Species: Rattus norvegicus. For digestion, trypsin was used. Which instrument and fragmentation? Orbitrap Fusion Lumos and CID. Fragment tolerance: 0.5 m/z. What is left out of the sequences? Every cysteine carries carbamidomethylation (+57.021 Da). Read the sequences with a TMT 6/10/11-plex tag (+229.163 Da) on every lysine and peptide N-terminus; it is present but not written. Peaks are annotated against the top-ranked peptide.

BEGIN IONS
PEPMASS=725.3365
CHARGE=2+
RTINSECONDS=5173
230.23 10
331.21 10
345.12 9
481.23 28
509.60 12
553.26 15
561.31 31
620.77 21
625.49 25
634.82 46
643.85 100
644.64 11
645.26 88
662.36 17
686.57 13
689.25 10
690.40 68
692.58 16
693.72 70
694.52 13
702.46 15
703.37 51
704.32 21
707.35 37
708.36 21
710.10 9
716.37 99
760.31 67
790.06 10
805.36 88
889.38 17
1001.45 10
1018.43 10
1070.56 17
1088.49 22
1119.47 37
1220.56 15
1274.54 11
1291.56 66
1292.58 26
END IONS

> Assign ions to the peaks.
331.21 -> b1, 345.12 -> y2, 481.23 -> b6^2+, 553.26 -> b8^2+, 561.31 -> b3, 634.82 -> b9^2+, 645.26 -> y5, 662.36 -> a4, 690.40 -> b4, 716.37 -> prec-18^2+, 760.31 -> y6, 805.36 -> b5, 889.38 -> y7, 1001.45 -> b7-17, 1018.43 -> y8, 1088.49 -> b8-17, 1119.47 -> y9

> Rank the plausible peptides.
TTEEDRGSYY
Assignment confidence: confident, 99%

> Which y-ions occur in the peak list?
y2, y5, y6, y7, y8 and y9.